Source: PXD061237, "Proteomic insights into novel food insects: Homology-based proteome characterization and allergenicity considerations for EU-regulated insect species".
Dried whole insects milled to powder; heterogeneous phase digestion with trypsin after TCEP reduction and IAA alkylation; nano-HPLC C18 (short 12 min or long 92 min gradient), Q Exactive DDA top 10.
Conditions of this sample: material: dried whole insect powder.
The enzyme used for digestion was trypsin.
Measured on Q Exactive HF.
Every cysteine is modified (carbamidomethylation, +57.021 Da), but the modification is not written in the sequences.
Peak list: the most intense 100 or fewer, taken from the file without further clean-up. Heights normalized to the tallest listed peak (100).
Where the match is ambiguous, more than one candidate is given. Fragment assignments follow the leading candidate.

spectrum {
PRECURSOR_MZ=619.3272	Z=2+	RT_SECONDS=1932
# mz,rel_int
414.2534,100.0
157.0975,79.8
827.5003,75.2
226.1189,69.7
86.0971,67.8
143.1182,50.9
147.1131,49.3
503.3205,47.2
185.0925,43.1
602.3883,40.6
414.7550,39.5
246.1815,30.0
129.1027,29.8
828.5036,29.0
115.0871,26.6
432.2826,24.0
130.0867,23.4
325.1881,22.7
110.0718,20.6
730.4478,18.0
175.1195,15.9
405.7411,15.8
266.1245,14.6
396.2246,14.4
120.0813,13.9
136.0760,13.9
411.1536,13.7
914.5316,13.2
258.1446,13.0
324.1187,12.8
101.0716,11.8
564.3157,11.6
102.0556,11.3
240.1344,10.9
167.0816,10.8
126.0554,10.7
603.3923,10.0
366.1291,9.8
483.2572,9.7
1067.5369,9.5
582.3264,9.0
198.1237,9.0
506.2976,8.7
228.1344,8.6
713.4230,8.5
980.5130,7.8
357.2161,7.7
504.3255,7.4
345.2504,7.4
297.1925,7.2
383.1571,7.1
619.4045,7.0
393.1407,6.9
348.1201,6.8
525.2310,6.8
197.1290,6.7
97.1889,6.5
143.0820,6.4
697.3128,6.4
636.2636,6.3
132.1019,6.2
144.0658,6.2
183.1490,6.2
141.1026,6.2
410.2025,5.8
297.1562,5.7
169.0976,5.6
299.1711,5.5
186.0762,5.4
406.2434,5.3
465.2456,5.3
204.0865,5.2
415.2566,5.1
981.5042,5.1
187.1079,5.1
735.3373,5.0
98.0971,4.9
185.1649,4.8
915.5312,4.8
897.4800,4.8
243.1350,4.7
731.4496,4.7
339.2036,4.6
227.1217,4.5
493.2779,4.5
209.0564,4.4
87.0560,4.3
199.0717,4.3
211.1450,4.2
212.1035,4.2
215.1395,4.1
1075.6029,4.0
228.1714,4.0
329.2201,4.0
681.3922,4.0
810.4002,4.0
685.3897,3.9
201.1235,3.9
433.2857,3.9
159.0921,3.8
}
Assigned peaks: y(1) +K at 147.1131; y(2) +V at 246.1815; y(3) +V at 345.2504; y(4) +S at 432.2826; y(5) +A at 503.3205; y(6) +V at 602.3883; y(7) +Q at 730.4478; y(8) +P at 827.5003; y(8)^2 at 414.2534; y(9) +S at 914.5316; y(10)^2 +P at 506.2976; b(3) +(pyro)-QDP at 324.1187; b(4) +S at 411.1536; b(6) +PQ at 636.2636; b(7) +V at 735.3373; y(1)-H2O at 129.1027; y(1)-NH3 at 130.0867; y(2)-H2O at 228.1714; y(7)-NH3 at 713.4230; y(7)-NH3^2 at 357.2161; y(8)-NH3^2 at 405.7411; b(2)-H2O at 209.0564; b(4)-H2O at 393.1407; a(2) at 199.0717; a(4) at 383.1571; internal VAS-H2O at 240.1344; internal VAS at 258.1446; internal QVA at 299.1711; internal PQV at 325.1881; internal PQVA at 396.2246; internal PSPQ at 410.2025; internal PQVAS at 483.2572; internal PQVASV at 582.3264; immonium Q at 101.0716; y(8)-NH3^2 13C at 406.2434; y(8)^2 13C at 414.7550; y(8)^2 13C2 at 415.2566; y(4) 13C at 433.2857; y(5) 13C at 504.3255; y(6) 13C at 603.3923; y(7) 13C at 731.4496; y(8) 13C at 828.5036; y(9) 13C at 915.5312
Rank 1: (pyro)-QDPSPQVASVVK
Confidence: almost certain
Mods: cyclisation to pyroglutamate on the N-terminus | Explained intensity: 53%